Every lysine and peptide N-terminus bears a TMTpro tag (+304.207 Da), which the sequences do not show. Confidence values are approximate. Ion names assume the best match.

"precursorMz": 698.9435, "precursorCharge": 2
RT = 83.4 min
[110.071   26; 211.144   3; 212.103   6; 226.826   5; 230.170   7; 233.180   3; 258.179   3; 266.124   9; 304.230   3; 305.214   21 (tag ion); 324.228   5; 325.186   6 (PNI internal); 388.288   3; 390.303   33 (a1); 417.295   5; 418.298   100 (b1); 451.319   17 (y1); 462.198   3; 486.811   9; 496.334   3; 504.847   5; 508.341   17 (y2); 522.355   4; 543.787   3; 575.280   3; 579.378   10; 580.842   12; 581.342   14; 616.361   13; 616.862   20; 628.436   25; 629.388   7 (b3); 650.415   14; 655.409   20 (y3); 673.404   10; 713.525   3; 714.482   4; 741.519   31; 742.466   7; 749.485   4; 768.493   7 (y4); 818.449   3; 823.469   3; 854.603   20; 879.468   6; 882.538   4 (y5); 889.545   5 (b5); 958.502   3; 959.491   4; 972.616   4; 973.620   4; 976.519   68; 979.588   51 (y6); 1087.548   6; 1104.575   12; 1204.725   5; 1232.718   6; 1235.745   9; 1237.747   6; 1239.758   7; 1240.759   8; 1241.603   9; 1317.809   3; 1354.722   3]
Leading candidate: LPNIFGK, probability 0.99
Theoretical neutral mass: 1395.8735 Da | Precursor mass error: -0.8 ppm | Share of listed intensity explained: 38% | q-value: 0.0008 | Source protein: Capsular polysaccharide synthesis enzyme Cap5F (capF, Q6MME1) | Protein positions: 128-134 | Neutral mass: 1395.872 Da | Order not shown by the fragments: none

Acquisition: In terms of species, the sample is from Bdellovibrio bacteriovorus HD100. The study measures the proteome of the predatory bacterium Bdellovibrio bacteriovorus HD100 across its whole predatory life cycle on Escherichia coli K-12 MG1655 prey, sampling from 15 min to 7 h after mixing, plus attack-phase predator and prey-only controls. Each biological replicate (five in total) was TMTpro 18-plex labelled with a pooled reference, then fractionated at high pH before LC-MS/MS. Sample details: strain: HD100 and K-12 MG1655; material: cell pellet; genotype: wild type; medium: Ca/HEPES buffer. Cleaved with trypsin. Acquisition was done on Orbitrap Fusion Lumos.